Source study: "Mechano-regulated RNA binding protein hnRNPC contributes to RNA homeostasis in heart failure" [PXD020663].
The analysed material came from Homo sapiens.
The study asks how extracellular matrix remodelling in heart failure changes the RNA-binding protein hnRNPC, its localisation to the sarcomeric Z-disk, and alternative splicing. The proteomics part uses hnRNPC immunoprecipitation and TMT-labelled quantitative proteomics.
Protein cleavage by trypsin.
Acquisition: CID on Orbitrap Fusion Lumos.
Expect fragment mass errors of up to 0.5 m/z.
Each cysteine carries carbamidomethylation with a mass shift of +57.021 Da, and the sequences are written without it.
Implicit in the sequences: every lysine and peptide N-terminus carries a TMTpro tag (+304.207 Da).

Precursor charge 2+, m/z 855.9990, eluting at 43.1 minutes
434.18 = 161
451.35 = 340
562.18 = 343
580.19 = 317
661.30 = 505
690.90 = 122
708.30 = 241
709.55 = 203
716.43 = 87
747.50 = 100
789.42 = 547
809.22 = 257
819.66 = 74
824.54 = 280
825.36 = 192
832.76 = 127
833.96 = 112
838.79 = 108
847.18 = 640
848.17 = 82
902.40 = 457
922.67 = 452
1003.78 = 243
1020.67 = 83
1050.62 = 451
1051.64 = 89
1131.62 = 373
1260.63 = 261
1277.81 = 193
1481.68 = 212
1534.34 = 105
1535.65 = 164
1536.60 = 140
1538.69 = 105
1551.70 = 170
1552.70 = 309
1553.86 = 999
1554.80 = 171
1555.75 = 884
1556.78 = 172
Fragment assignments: 434.18 b1, 451.35 y1, 562.18 b2, 580.19 y2, 661.30 b3, 708.30 y3, 789.42 b4, 809.22 y4, 847.18 p-H2O^2, 902.40 b5, 922.67 y5, 1003.78 b6, 1050.62 y6, 1051.64 y6 isotope, 1131.62 b7, 1260.63 b8, 1277.81 y8
Sequence: EQVQITQEK
Probability correct: 0.99
Close rivals: nothing close
Modifications: only the fixed ones | Chemical formula: C62[13C]14H129N15[15N]4O24 | Monoisotopic mass: 1709.9809 Da | Error: +1.5 ppm | Matched intensity: 54% | Bond coverage: 8 of 8 | Protein: Titin (TTN, Q8WZ42) | Protein positions: 638-646 | Neutral mass: 1709.983 Da | Stretches of unproven order: none